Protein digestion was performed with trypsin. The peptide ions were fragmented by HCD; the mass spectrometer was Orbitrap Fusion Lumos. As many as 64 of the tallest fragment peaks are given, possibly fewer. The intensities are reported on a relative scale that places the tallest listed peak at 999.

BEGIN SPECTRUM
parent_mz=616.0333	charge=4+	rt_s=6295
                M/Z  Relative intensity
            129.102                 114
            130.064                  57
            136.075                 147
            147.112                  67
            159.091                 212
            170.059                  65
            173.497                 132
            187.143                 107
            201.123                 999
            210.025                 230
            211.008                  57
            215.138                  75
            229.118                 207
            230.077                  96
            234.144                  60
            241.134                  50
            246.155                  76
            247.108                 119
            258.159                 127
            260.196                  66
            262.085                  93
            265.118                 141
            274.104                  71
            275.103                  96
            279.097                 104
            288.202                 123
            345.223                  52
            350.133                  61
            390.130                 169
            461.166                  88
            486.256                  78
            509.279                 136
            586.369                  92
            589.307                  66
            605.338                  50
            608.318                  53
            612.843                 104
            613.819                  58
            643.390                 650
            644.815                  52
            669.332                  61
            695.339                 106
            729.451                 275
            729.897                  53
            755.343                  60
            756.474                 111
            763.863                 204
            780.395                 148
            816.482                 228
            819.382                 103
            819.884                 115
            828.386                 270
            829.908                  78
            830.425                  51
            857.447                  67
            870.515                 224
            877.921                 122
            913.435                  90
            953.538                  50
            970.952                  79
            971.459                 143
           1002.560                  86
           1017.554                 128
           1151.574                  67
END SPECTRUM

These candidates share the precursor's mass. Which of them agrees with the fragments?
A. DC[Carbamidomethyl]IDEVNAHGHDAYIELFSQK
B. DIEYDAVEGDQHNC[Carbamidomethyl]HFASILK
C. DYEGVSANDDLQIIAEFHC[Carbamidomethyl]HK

Final answer: B, DIEYDAVEGDQHNC[Carbamidomethyl]HFASILK. Matched ions (b and y): 2 for A, 10 for B and 2 for C.

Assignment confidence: 99%
Ions assigned: y1 = 147.112, y2 = 260.196, y3++ = 187.143, y10++ = 613.819, y13++ = 763.863, y14++ = 828.386, y15++ = 877.921, y16++ = 913.435, y17++ = 970.952, b2 = 229.118, y1-H2O = 129.102, y11-NH3++ = 669.332, y13-NH3++ = 755.343, y14-H2O++ = 819.382, y14-NH3++ = 819.884, a2 = 201.123, internal-YDA = 350.133, Imm-Y = 136.075, y17++ isotope = 971.459
Another precursor seems to contribute: TLM[Oxidation]NLGGLAVAR, charge 2, m/z 616.35; its peaks: b2 = 215.138, y2 = 246.155, y3 = 345.223, y6 = 586.369, y7 = 643.390, y8 = 756.474, y9 = 870.515, y10 = 1017.554